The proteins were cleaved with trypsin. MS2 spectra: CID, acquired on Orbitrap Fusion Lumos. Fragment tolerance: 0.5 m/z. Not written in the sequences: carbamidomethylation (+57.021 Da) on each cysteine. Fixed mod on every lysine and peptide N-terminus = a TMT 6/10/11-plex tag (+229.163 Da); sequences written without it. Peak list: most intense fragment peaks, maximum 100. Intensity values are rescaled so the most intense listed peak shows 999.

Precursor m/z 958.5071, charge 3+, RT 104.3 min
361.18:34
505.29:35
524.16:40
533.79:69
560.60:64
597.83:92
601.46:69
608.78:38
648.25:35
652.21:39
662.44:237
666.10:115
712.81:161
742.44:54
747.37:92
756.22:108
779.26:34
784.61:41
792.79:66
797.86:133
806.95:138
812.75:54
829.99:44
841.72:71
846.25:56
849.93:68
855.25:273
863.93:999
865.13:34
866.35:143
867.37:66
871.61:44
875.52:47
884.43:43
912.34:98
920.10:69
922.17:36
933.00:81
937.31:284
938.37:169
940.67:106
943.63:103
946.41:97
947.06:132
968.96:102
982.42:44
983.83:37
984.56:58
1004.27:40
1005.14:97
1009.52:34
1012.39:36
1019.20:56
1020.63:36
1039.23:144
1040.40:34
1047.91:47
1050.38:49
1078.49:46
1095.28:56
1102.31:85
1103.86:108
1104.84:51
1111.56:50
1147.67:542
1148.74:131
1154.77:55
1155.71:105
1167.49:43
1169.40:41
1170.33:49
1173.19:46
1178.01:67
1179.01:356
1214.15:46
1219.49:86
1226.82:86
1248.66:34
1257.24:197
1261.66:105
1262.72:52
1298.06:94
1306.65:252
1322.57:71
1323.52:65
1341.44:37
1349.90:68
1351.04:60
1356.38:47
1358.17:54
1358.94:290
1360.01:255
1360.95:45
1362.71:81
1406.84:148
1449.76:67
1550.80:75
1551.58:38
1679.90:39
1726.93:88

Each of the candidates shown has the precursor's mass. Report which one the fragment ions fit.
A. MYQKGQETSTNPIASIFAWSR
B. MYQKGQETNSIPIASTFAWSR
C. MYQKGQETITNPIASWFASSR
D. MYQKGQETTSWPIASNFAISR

A fits best. In terms of matched b and y ions, the counts are 36 for A, 22 for B, 20 for C and 24 for D.

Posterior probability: 99%
Ion assignments: 863.93 -> b11++; 1147.67 -> y10+; 937.31 -> y8+; 1306.65 -> b19++ or b7-NH3+; 662.44 -> b7++; 1257.24 -> y20++; 938.37 -> y8+ M+1; 712.81 -> b8++; 1039.23 -> b15-H2O++; 866.35 -> y7+; 806.95 -> b10++; 797.86 -> b10-H2O++; 1148.74 -> y10+ M+1; 666.10 -> y5+; 756.22 -> b9++; 1261.66 -> y11+; 968.96 -> b13++; 912.34 -> b12++; 1298.06 -> b19-NH3++ or b19-H2O++; 597.83 -> b6++; 1726.93 -> b11+; 1362.71 -> y12+; 933.00 -> y17++; 1550.80 -> y14+; 1178.01 -> b17++; 1449.76 -> y13+; 867.37 -> y7+ M+1; 1262.72 -> y11+ M+1; 1111.56 -> y18++; 1050.38 -> y9+; 1047.91 -> b15++; 524.16 -> b2+; 652.21 -> b3+; 1679.90 -> y15+; 648.25 -> y5-H2O+; 779.26 -> y6+; 361.18 -> b1+; 1009.52 -> b4+